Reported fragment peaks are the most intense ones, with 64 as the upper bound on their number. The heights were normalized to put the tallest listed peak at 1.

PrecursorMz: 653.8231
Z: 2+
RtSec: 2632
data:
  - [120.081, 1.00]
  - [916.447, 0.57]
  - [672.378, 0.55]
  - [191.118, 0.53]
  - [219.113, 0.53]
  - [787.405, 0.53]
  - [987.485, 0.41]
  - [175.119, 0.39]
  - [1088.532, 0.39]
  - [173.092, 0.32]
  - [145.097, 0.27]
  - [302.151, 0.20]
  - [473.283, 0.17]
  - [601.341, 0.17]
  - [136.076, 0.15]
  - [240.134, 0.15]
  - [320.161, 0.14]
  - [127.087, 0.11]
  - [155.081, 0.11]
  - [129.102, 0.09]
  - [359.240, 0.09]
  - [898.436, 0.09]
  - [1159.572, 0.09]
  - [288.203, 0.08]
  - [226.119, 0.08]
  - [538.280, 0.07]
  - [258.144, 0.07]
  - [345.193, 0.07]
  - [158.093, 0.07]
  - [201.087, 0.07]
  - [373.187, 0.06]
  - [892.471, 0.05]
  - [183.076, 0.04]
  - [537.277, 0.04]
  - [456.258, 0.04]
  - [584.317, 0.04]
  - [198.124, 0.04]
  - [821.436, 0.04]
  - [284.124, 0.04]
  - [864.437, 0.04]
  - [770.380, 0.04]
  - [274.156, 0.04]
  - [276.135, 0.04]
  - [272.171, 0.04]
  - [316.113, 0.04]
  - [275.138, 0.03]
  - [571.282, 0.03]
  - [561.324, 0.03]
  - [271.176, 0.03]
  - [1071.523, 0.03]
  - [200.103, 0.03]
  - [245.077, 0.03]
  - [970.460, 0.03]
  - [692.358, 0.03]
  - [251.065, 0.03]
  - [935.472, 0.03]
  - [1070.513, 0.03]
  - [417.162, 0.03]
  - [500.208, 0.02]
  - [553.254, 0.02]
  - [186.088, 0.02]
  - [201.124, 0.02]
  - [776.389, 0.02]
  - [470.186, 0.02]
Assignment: FATAEDAQNAIR
Chance of being right: 99%
Explained intensity: 84%
Bond coverage: 11 of 11
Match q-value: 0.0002
From protein: RRM domain-containing protein (PTSG_05647, F2UBT7)
Position in protein: 214-225
Organism: Salpingoeca rosetta
Precursor neutral mass: 1305.632 Da
Peaks accounted for:
- 175.119: y(1) +R
- 288.203: y(2) +I
- 359.240: y(3) +A
- 473.283: y(4) +N
- 601.341: y(5) +Q
- 672.378: y(6) +A
- 787.405: y(7) +D
- 916.447: y(8) +E
- 987.485: y(9) +A
- 1088.532: y(10) +T
- 1159.572: y(11) +A
- 219.113: b(2) +FA
- 320.161: b(3) +T
- 158.093: y(1)-NH3
- 271.176: y(2)-NH3
- 456.258: y(4)-NH3
- 584.317: y(5)-NH3
- 770.380: y(7)-NH3
- 898.436: y(8)-H2O
- 970.460: y(9)-NH3
- 1070.513: y(10)-H2O
- 571.282: y(11)-H2O²⁺
- 302.151: b(3)-H2O
- 373.187: b(4)-H2O
- 191.118: a(2)
- 145.097: internal-AT-CO
- 155.081: internal-AT-H2O
- 173.092: internal-AT
- 183.076: internal-AE-H2O
- 186.088: internal-NA
- 200.103: internal-AQ
- 201.087: internal-AE
- 245.077: internal-ED
- 316.113: internal-AED
- 417.162: internal-TAED
- 120.081: imm F
- 1071.523: y(10)-H2O M+1

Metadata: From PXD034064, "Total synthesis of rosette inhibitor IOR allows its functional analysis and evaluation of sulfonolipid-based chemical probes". Photoaffinity probe (7.5 µM) labelling with UV crosslinking, then click chemistry to biotin-TAMRA. Streptavidin enrichment with on-bead trypsin/Lys-C digestion, or in-gel digestion. Nano-LC on a 50 cm C18 column, DDA on Q Exactive Plus/HF. Peptides were produced with trypsin as the protease.